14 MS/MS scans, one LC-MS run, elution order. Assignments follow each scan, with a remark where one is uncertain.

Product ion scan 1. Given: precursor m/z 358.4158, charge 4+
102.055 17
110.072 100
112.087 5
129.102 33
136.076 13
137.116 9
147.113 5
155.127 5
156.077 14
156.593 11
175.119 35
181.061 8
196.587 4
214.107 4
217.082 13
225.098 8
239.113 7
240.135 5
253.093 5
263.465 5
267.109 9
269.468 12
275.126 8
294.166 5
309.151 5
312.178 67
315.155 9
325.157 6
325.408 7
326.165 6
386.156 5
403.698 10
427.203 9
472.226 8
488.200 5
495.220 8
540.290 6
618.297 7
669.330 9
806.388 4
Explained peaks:
| m/z | ion |
|---|---|
| 175.12 | y1 +R |
| 312.18 | y2 +H |
| 156.59 | y2(2+) |
| 427.20 | y3 +D |
| 214.11 | y3(2+) |
| 540.29 | y4 +L |
| 669.33 | y5 +E |
| 806.39 | y6 +H |
| 403.70 | y6(2+) |
| 269.47 | y6(3+) |
| 472.23 | y7(2+) +H |
| 315.16 | y7(3+) |
| 488.20 | b4 |
| 294.17 | y2-H2O |
| 326.17 | y5-H2O(2+) |
| 217.08 | a2 |
| 225.10 | internal N(deam)H-CO |
| 239.11 | internal HE-CO |
| 253.09 | internal N(deam)H |
| 267.11 | internal HE |
| 275.13 | internal HH |
| 495.22 | internal HELD |
| 102.06 | immonium E |
| 110.07 | immonium H |
| 112.09 | immonium R-NH3 |
Putative peptide: DEKN(deam)HHELDHR
Confidence in the match: 0.99
PTMs: deamidation on N4; Formula: C58H87N21O22; Calculated mass: 1429.6335 Da; Explained intensity: 75%

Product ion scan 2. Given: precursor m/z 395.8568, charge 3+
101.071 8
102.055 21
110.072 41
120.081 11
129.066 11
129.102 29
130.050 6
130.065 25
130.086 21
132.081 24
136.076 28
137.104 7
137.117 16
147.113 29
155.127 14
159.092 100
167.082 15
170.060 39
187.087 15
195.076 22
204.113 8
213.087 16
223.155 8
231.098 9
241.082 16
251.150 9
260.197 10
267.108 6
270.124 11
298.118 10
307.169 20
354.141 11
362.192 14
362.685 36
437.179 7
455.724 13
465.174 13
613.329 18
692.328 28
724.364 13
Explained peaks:
| m/z | ion |
|---|---|
| 147.11 | y1 +K |
| 260.20 | y2 +I |
| 613.33 | y5 +SEH |
| 307.17 | y5(2+) |
| 129.10 | y1-H2O |
| 130.09 | y1-NH3 |
| 724.36 | y6-NH3 |
| 362.19 | y6-H2O(2+) |
| 362.69 | y6-NH3(2+) |
| 455.72 | y7-NH3(2+) |
| 241.08 | b2-H2O |
| 102.06 | a1 |
| 231.10 | a2 |
| 223.16 | internal HI-CO |
| 251.15 | internal HI |
| 267.11 | internal EH |
| 354.14 | internal SEH |
| 101.07 | immonium Q |
| 110.07 | immonium H |
| 159.09 | immonium W |
Putative peptide: EEWQSEHIK
Confidence in the match: 0.90
PTMs: none; Formula: C52H76N14O18; Calculated mass: 1184.5462 Da; Explained intensity: 57%

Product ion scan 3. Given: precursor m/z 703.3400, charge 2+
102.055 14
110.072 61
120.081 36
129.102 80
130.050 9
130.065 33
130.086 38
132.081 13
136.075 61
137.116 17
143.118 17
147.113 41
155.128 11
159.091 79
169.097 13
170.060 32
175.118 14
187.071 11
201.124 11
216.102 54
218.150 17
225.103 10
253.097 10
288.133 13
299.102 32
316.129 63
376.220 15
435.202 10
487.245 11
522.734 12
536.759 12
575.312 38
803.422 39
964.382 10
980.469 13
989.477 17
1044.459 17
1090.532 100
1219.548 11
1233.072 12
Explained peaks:
| m/z | ion |
|---|---|
| 147.11 | y1 +K |
| 218.15 | y2 +A |
| 376.22 | y4 +SA |
| 575.31 | y6 +AQ |
| 803.42 | y8 +VQ(deam) |
| 989.48 | y10 +GE |
| 1090.53 | y11 +T |
| 316.13 | b2 +WE |
| 129.10 | y1-H2O |
| 130.09 | y1-NH3 |
| 201.12 | y2-NH3 |
| 487.25 | y5-NH3 |
| 536.76 | y11-H2O(2+) |
| 288.13 | a2 |
| 187.07 | internal GE |
| 102.06 | immonium E |
| 159.09 | immonium W |
Putative peptide: WETGEVQ(deam)AQSAAK
Confidence in the match: 0.90
PTMs: deamidation on Q7; Formula: C60H92N16O23; Calculated mass: 1404.6521 Da; Explained intensity: 54%

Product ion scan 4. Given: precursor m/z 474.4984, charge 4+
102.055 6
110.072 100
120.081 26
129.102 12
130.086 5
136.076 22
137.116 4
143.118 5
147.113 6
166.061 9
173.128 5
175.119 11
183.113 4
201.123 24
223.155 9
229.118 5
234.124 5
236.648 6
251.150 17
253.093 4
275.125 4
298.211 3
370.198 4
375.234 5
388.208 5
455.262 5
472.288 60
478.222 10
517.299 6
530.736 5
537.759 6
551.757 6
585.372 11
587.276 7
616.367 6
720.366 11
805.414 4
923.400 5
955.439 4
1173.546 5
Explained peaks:
| m/z | ion |
|---|---|
| 175.12 | y1 +R |
| 375.23 | y3 +SL |
| 472.29 | y4 +P |
| 236.65 | y4(2+) |
| 585.37 | y5 +L |
| 251.15 | b2 +IH |
| 388.21 | b3 +H |
| 955.44 | b8 |
| 478.22 | b8(2+) |
| 551.76 | b9(2+) +F |
| 1173.55 | b10 +A |
| 587.28 | b10(2+) |
| 455.26 | y4-NH3 |
| 370.20 | b3-H2O |
| 223.16 | a2 |
| 173.13 | internal SL-CO |
| 183.11 | internal SL-H2O |
| 201.12 | internal SL |
| 253.09 | internal HD |
| 275.13 | internal HH |
| 110.07 | immonium H |
| 120.08 | immonium F |
Putative peptide: IHHLHDSDFAHLPSLR
Confidence in the match: 0.99
PTMs: none; Formula: C85H127N27O23; Calculated mass: 1893.9598 Da; Explained intensity: 73%

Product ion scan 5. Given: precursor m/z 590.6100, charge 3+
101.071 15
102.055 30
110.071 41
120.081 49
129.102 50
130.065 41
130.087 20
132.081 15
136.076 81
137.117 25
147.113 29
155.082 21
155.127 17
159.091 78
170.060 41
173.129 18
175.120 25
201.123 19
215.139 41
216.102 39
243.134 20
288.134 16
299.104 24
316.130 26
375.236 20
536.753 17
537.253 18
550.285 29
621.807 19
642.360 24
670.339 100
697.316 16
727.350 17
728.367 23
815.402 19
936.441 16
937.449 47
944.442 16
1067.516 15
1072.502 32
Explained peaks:
| m/z | ion |
|---|---|
| 175.12 | y1 +R |
| 375.24 | y3 +SL |
| 728.37 | y6 +HTD |
| 815.40 | y7 +S |
| 944.44 | y8 +E |
| 1072.50 | y10 +GA |
| 536.75 | y10(2+) |
| 621.81 | y12(2+) +GL |
| 670.34 | y13(2+) +P |
| 727.35 | y14(2+) +N |
| 316.13 | b2 +WE |
| 288.13 | a2 |
| 102.06 | immonium E |
| 110.07 | immonium H |
| 159.09 | immonium W |
| 537.25 | y10(2+) iso1 |
Putative peptide: WENPGLGAESHTDSLR isolated at M+1
Confidence in the match: 0.50
Lower-ranked matches: WEN(deam)PGLGAESHTDSLR 0.40
A deamidated peptide is hard to tell from a heavier isotope of the unmodified one.

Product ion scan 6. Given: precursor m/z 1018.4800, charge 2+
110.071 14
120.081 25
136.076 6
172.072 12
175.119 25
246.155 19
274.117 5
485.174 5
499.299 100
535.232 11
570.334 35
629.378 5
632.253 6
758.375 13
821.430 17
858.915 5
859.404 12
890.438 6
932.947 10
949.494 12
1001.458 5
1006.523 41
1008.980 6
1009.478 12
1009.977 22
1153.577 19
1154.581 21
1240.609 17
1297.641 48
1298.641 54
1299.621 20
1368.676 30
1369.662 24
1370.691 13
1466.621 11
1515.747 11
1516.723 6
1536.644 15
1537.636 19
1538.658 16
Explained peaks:
| m/z | ion |
|---|---|
| 175.12 | y1 +R |
| 246.16 | y2 +A |
| 499.30 | y5 +PGV |
| 570.33 | y6 +A |
| 821.43 | y9 +GGH |
| 949.49 | y11 +GA |
| 1006.52 | y12 +G |
| 1153.58 | y13 +F |
| 1240.61 | y14 +S |
| 1297.64 | y15 +G |
| 1368.68 | y16 +A |
| 1515.75 | y17 +F |
| 758.38 | y17(2+) |
| 858.92 | y20(2+) +GGS |
| 172.07 | b2 +GN |
| 1536.64 | b18 |
| 1008.98 | parent-H2O(2+) |
| 1009.48 | parent-NH3(2+) |
| 110.07 | immonium H |
| 120.08 | immonium F |
| 1009.98 | parent-NH3(2+) iso1 |
| 1154.58 | y13 iso1 |
| 1298.64 | y15 iso1 |
| 1537.64 | b18 iso1 |
Putative peptide: GNFGGSFAGSFGGAGGHAPGVAR isolated at M+1
Confidence in the match: 0.90
PTMs: none; Formula: C89H127N29O27; Calculated mass: 2033.9456 Da; Explained intensity: 79%

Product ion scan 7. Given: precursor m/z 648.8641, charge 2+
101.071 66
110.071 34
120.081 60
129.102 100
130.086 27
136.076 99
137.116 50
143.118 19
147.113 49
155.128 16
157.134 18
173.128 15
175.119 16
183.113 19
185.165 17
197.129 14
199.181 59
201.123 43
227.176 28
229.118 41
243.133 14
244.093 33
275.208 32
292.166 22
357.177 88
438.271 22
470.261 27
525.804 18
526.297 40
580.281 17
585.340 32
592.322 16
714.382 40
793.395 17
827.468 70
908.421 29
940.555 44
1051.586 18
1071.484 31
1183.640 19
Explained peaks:
| m/z | ion |
|---|---|
| 147.11 | y1 +K |
| 275.21 | y2 +K |
| 438.27 | y3 +Y |
| 585.34 | y4 +F |
| 714.38 | y5 +E |
| 827.47 | y6 +I |
| 940.56 | y7 +L |
| 1183.64 | y9 +DQ |
| 592.32 | y9(2+) |
| 229.12 | b2 +LD |
| 357.18 | b3 +Q |
| 470.26 | b4 +L |
| 129.10 | y1-H2O |
| 130.09 | y1-NH3 |
| 1051.59 | y8-NH3 |
| 525.80 | y8-H2O(2+) |
| 526.30 | y8-NH3(2+) |
| 201.12 | a2 |
| 199.18 | internal LI-CO |
| 227.18 | internal LI |
| 243.13 | internal IE |
| 244.09 | internal DQ |
| 292.17 | internal YK |
| 101.07 | immonium Q |
| 120.08 | immonium F |
| 136.08 | immonium Y |
Putative peptide: LDQLIEFYKK
Confidence in the match: 0.99
PTMs: none; Formula: C62H97N13O17; Calculated mass: 1295.7125 Da; Explained intensity: 78%

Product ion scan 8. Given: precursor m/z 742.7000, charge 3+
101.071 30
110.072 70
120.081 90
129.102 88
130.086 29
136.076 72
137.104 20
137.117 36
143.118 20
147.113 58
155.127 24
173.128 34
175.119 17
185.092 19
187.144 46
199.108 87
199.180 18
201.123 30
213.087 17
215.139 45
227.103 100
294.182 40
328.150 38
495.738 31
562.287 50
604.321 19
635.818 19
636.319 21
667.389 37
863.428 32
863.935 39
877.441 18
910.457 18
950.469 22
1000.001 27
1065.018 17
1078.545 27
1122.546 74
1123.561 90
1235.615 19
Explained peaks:
| m/z | ion |
|---|---|
| 147.11 | y1 +K |
| 294.18 | y2 +F |
| 667.39 | y5 +PYI |
| 910.46 | y7 +NE |
| 1122.55 | y9 +PD |
| 1235.62 | y10 +L |
| 863.43 | y15(2+) |
| 1000.00 | y18(2+) +TTA |
| 227.10 | b2 +PE |
| 328.15 | b3 +T |
| 495.74 | b10(2+) |
| 129.10 | y1-H2O |
| 130.09 | y1-NH3 |
| 199.11 | a2 |
| 185.09 | internal PD-CO |
| 213.09 | internal PD |
| 604.32 | internal PGAHQL |
| 101.07 | immonium Q |
| 110.07 | immonium H |
| 120.08 | immonium F |
| 136.08 | immonium Y |
| 863.94 | y15(2+) iso1 |
Putative peptide: PETTAPGAHQLPDNEPYIFK isolated at M+1
Confidence in the match: 0.90
PTMs: none; Formula: C101H149N25O32; Calculated mass: 2224.0800 Da; Explained intensity: 65%

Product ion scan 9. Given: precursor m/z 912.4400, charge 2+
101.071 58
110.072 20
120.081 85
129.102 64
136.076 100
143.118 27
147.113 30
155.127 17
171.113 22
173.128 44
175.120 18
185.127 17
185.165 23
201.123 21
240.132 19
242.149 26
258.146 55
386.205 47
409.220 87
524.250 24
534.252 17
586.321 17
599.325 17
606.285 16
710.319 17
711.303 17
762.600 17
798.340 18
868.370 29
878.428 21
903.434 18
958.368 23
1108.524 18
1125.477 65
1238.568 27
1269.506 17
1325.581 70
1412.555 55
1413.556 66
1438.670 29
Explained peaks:
| m/z | ion |
|---|---|
| 175.12 | y1 +R |
| 409.22 | y3 +SF |
| 524.25 | y4 +N(deam) |
| 710.32 | y6 +GE |
| 868.37 | y8 +GT |
| 1125.48 | y10 +EQ |
| 1238.57 | y11 +L |
| 1325.58 | y12 +S |
| 1438.67 | y13 +L |
| 258.15 | b3 +SGL |
| 386.21 | b4 +Q |
| 586.32 | b6 +LS |
| 240.13 | b3-H2O |
| 903.43 | parent-H2O(2+) |
| 143.12 | internal GL-CO |
| 171.11 | internal GL |
| 173.13 | internal LS-CO |
| 201.12 | internal LS |
| 242.15 | internal LQ |
| 101.07 | immonium Q |
| 120.08 | immonium F |
Putative peptide: SGLQLSLEQGTGEN(deam)SFR
Confidence in the match: 0.99
PTMs: deamidation on N14; Formula: C76H122N22O30; Calculated mass: 1822.8697 Da; Explained intensity: 58%

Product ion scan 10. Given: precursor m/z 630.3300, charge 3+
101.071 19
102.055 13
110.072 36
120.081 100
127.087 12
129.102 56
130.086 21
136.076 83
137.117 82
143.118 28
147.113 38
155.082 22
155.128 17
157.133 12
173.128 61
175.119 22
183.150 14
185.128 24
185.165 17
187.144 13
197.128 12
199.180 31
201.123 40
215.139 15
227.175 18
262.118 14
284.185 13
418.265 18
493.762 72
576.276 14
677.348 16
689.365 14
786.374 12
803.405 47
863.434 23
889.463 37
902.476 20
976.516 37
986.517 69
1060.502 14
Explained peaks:
| m/z | ion |
|---|---|
| 147.11 | y1 +K |
| 418.27 | y4 +ASL |
| 889.46 | y9 |
| 986.52 | y10 +P |
| 493.76 | y10(2+) |
| 576.28 | b5 |
| 689.37 | b6 +L |
| 803.41 | b7 +N |
| 902.48 | b8 +V |
| 129.10 | y1-H2O |
| 130.09 | y1-NH3 |
| 201.12 | y4-NH3(2+) |
| 120.08 | b2-H2O(2+) |
| 786.37 | b7-NH3 |
| 127.09 | internal PG-CO |
| 155.08 | internal PG |
| 197.13 | internal VP |
| 101.07 | immonium Q |
| 102.06 | immonium E |
Putative peptide: KQGFDLNVPGGEIDASLK isolated at M+1
Confidence in the match: 0.90
PTMs: none; Formula: C83H134N22O28; Calculated mass: 1886.9738 Da; Explained intensity: 52%

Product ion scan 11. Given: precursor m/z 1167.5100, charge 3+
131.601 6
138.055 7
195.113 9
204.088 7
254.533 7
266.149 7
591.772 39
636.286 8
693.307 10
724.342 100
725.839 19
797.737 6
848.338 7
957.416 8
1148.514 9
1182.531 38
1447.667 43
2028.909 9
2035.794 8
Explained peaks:
| m/z | ion |
|---|---|
| 636.29 | y5 |
| 693.31 | y6 +G |
| 957.42 | y8 +YT |
| 1182.53 | y10 +PQ |
| 591.77 | y10(2+) |
| 1447.67 | y13 +PPA |
| 724.34 | y13(2+) |
| 2035.79 | b21-NH3 |
| 195.11 | internal PP |
| 266.15 | internal PPA |
Putative peptide: QASTGSELC(cam)SPSPGSGSFGEEPPAPQYTGPFC(cam)GR isolated at M+1
Confidence in the match: 0.50
Lower-ranked matches: Q(deam)ASTGSELC(cam)SPSPGSGSFGEEPPAPQYTGPFC(cam)GR 0.05
A deamidated peptide is hard to tell from a heavier isotope of the unmodified one.

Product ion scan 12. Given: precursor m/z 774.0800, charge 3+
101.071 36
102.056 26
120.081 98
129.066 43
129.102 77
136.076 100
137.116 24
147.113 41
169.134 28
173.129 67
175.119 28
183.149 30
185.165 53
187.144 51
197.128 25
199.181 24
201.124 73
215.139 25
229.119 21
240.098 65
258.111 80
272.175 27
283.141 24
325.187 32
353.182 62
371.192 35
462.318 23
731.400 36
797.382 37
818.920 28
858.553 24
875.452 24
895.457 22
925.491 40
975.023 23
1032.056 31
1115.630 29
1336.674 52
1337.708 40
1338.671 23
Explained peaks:
| m/z | ion |
|---|---|
| 147.11 | y1 +K |
| 797.38 | y7 |
| 1336.67 | y12 |
| 925.49 | y17(2+) |
| 975.02 | y18(2+) +V |
| 258.11 | b2 +EQ |
| 371.19 | b3 +I |
| 129.10 | y1-H2O |
| 240.10 | b2-H2O |
| 353.18 | b3-H2O |
| 102.06 | a1 |
| 101.07 | immonium Q |
| 120.08 | immonium F |
Putative peptide: EQIVTIGNKPVETIGFDSIMK isolated at M+1
Confidence in the match: 0.75
Lower-ranked matches: EQIVTIGN(deam)KPVETIGFDSIMK 0.15
A deamidated peptide is hard to tell from a heavier isotope of the unmodified one.

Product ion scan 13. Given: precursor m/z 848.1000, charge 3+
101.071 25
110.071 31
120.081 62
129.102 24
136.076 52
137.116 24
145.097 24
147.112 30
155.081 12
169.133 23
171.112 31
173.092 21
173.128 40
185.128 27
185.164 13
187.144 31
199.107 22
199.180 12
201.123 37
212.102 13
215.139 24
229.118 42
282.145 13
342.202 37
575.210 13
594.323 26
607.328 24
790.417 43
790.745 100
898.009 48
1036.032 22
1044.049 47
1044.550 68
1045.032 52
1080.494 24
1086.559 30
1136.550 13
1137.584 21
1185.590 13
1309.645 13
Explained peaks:
| m/z | ion |
|---|---|
| 147.11 | y1 +K |
| 594.32 | y6 |
| 1036.03 | y19(2+) |
| 1086.56 | y20(2+) +T |
| 1185.59 | y22(2+) +PT |
| 173.09 | b2 +AT |
| 129.10 | y1-H2O |
| 155.08 | b2-H2O |
| 145.10 | a2 |
| 342.20 | internal Q(deam)LV |
| 575.21 | internal PTTC(cam)D |
| 110.07 | immonium H |
| 120.08 | immonium F |
Putative peptide: ATPTTC(cam)DPQ(deam)LVDHSVLLVGFGSVK
Confidence in the match: 0.55
Lower-ranked matches: ATPTTC(cam)DPQLVDHSVLLVGFGSVK isolated at M+1 0.05
A deamidated peptide is hard to tell from a heavier isotope of the unmodified one.

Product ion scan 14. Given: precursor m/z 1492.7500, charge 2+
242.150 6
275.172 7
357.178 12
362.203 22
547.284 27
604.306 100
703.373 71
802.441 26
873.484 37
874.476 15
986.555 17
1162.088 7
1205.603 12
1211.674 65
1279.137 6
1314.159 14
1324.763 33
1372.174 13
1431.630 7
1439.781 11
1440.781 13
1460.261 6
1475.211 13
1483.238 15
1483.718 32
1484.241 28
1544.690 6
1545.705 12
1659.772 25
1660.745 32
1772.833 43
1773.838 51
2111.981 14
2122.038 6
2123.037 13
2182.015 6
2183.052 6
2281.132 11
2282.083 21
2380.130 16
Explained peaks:
| m/z | ion |
|---|---|
| 275.17 | y3 +AGK |
| 362.20 | y4 +S |
| 547.28 | y6 +GQ |
| 604.31 | y7 +G |
| 703.37 | y8 +V |
| 802.44 | y9 +V |
| 873.48 | y10 +A |
| 986.56 | y11 +I |
| 1211.67 | y13 +PQ |
| 1324.76 | y14 +L |
| 1439.78 | y15 +D |
| 2123.04 | y21 |
| 1162.09 | y23(2+) +SI |
| 1205.60 | y24(2+) +S |
| 1279.14 | y25(2+) +F |
| 1372.17 | y27(2+) +DA |
| 242.15 | b2 +LQ |
| 357.18 | b3 +D |
| 1545.71 | b14 |
| 1660.75 | b15 +D |
| 1773.84 | b16 +L |
| 2111.98 | b19 +PQI |
| 2183.05 | b20 +A |
| 2282.08 | b21 +V |
| 1483.72 | parent-H2O(2+) |
| 1484.24 | parent-NH3(2+) |
| 1440.78 | y15 iso1 |
Putative peptide: LQDAFSSIGQ(deam)SC(cam)HLDLPQIAVVGGQSAGK
Confidence in the match: 0.99
PTMs: deamidation on Q10 and carbamidomethylation on C12; Formula: C128H206N36O44S; Calculated mass: 2983.4709 Da; Explained intensity: 79%

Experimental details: Sample species: Homo sapiens. Experimental condition: material: formalin-fixed paraffin-embedded tumor tissue; clinical group: diffuse large B-cell lymphoma; mixed: patient tumor and super-SILAC cell line standard; extract: tryptic peptides, strong anion exchange fractionation. enzyme=trypsin. The fragments were produced by HCD.